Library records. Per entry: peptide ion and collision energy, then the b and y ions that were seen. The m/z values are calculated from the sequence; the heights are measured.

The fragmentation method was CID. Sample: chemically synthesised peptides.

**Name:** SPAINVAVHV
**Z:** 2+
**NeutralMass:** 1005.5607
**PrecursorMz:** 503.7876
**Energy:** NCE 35
m/z 185.092 (I 210) = b2
m/z 256.129 (I 360) = b3
m/z 354.214 (I 10) = y3
m/z 369.213 (I 290) = b4
m/z 411.745 (I 430) = y8^2
m/z 425.251 (I 10) = y4
m/z 445.248 (I 110) = b9^2
m/z 460.272 (I 10) = y9^2
m/z 638.362 (I 1000) = y6
m/z 751.446 (I 260) = y7
m/z 752.430 (I 110) = b8
m/z 822.483 (I 480) = y8
m/z 889.489 (I 10) = b9

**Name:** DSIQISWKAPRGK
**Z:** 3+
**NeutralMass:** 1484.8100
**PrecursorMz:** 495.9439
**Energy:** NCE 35
m/z 203.066 (I 70) = b2
m/z 229.148 (I 10) = y4^2
m/z 264.666 (I 20) = y5^2
m/z 316.150 (I 30) = b3
m/z 328.714 (I 40) = y6^2
m/z 421.753 (I 70) = y7^2
m/z 444.209 (I 40) = b4
m/z 457.288 (I 190) = y4
m/z 465.269 (I 290) = y8^2
m/z 479.753 (I 20) = b8^2
m/z 515.272 (I 20) = b9^2
m/z 521.811 (I 730) = y9^2
m/z 528.325 (I 100) = y5
m/z 557.293 (I 40) = b5
m/z 563.798 (I 10) = b10^2
m/z 585.841 (I 1000) = y10^2
m/z 641.849 (I 20) = b11^2
m/z 642.383 (I 800) = y11^2
m/z 656.420 (I 20) = y6
m/z 670.359 (I 60) = b12^2
m/z 685.899 (I 100) = y12^2

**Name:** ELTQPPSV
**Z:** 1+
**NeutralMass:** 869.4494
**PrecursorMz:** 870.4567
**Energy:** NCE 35
m/z 302.171 (I 50) = y3
m/z 399.224 (I 1000) = y4
m/z 527.282 (I 30) = y5
m/z 569.293 (I 20) = b5
m/z 628.330 (I 30) = y6
m/z 753.378 (I 50) = b7

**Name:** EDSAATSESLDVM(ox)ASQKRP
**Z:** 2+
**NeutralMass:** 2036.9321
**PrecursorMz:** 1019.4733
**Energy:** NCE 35
m/z 400.267 (I 38) = y3
m/z 528.325 (I 77) = y4
m/z 615.357 (I 192) = y5
m/z 686.394 (I 231) = y6
m/z 732.362 (I 77) = y13^2
m/z 782.885 (I 154) = y14^2
m/z 791.305 (I 38) = b8
m/z 818.404 (I 192) = y15^2
m/z 833.430 (I 269) = y7
m/z 853.923 (I 38) = y16^2
m/z 897.439 (I 1000) = y17^2
m/z 932.498 (I 731) = y8
m/z 954.952 (I 231) = y18^2
m/z 961.942 (I 769) = b18^2
m/z 991.421 (I 38) = b10
m/z 1047.525 (I 269) = y9
m/z 1106.448 (I 231) = b11
m/z 1160.609 (I 115) = y10
m/z 1247.641 (I 385) = y11
m/z 1376.684 (I 115) = y12
m/z 1463.716 (I 154) = y13
m/z 1564.764 (I 115) = y14

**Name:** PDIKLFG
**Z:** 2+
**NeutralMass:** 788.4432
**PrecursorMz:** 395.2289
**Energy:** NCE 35
m/z 213.087 (I 566) = b2
m/z 223.108 (I 329) = y2
m/z 232.647 (I 105) = y4^2
m/z 326.171 (I 171) = b3
m/z 336.192 (I 105) = y3
m/z 357.713 (I 1000) = b6^2
m/z 454.266 (I 145) = b4
m/z 464.287 (I 250) = y4
m/z 567.350 (I 224) = b5
m/z 577.371 (I 1000) = y5
m/z 692.398 (I 737) = y6
m/z 714.419 (I 53) = b6

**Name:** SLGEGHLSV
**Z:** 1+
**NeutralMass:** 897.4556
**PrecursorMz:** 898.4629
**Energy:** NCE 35
m/z 455.261 (I 40) = y4
m/z 512.283 (I 60) = y5
m/z 581.268 (I 310) = b6
m/z 641.325 (I 30) = y6
m/z 694.352 (I 1000) = b7
m/z 698.347 (I 230) = y7
m/z 781.384 (I 430) = b8

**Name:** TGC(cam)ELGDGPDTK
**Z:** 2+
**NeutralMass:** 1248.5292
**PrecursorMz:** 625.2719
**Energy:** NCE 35
m/z 248.160 (I 185) = y2
m/z 319.107 (I 93) = b3
m/z 401.701 (I 37) = y8^2
m/z 448.150 (I 167) = b4
m/z 460.240 (I 148) = y4
m/z 517.262 (I 611) = y5
m/z 546.237 (I 537) = y10^2
m/z 561.234 (I 426) = b5
m/z 574.748 (I 93) = y11^2
m/z 618.255 (I 74) = b6
m/z 632.289 (I 111) = y6
m/z 689.310 (I 1000) = y7
m/z 733.282 (I 241) = b7
m/z 790.304 (I 74) = b8
m/z 802.394 (I 426) = y8
m/z 887.356 (I 19) = b9
m/z 931.437 (I 537) = y9
m/z 1002.383 (I 278) = b10
m/z 1091.467 (I 37) = y10
m/z 1103.431 (I 185) = b11

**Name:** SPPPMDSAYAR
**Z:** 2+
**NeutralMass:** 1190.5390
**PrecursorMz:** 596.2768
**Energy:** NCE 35
m/z 185.092 (I 20) = b2
m/z 282.145 (I 20) = b3
m/z 504.234 (I 1000) = y9^2
m/z 552.761 (I 80) = y10^2
m/z 567.289 (I 30) = y5
m/z 625.265 (I 10) = b6
m/z 910.409 (I 90) = y8
m/z 1007.461 (I 290) = y9

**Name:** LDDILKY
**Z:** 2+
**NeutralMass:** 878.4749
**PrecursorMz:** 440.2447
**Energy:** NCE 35
m/z 182.081 (I 450) = y1
m/z 229.118 (I 420) = b2
m/z 310.176 (I 250) = y2
m/z 326.189 (I 20) = y5^2
m/z 344.145 (I 270) = b3
m/z 349.708 (I 40) = b6^2
m/z 423.260 (I 490) = y3
m/z 457.229 (I 190) = b4
m/z 536.344 (I 170) = y4
m/z 570.313 (I 440) = b5
m/z 651.371 (I 1000) = y5
m/z 698.408 (I 400) = b6
m/z 766.398 (I 250) = y6